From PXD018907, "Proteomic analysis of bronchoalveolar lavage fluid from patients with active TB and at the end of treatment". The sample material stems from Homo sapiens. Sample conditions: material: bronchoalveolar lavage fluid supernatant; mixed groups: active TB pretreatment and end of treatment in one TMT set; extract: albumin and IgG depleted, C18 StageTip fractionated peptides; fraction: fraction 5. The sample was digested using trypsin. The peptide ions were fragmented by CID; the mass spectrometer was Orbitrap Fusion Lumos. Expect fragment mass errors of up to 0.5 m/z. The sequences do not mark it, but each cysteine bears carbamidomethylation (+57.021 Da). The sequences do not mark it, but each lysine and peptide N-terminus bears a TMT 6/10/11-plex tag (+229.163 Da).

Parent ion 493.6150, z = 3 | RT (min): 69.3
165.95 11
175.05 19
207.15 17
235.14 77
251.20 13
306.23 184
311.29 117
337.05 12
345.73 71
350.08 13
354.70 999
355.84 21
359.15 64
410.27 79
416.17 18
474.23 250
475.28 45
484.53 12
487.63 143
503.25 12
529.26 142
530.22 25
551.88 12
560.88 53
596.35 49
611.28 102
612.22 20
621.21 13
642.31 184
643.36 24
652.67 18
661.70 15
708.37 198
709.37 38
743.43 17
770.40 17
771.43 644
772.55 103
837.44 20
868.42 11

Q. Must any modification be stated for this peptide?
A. Nope.

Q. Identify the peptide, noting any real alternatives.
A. WLLEPHDAIR (confident)

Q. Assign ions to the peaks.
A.
359.15  y3
474.23  y4
611.28  y5
306.23  y5^2
708.37  y6
354.70  y6^2
837.44  y7
529.26  b2
642.31  b3
771.43  b4
560.88  b7^2
596.35  b8^2
345.73  y6-H2O^2
410.27  y7-H2O^2
487.63  parent-H2O^3
475.28  y4 isotope
530.22  b2 isotope
612.22  y5 isotope
643.36  b3 isotope
709.37  y6 isotope
772.55  b4 isotope

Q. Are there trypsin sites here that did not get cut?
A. The peptide contains none.

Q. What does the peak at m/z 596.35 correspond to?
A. m/z 596.35 represents b8^2, namely the first 8 residues (WLLEPHDA), charge 2+.

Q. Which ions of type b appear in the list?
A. b2, b3, b4, b7 and b8.

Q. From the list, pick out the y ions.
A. y3, y4, y5, y6 and y7.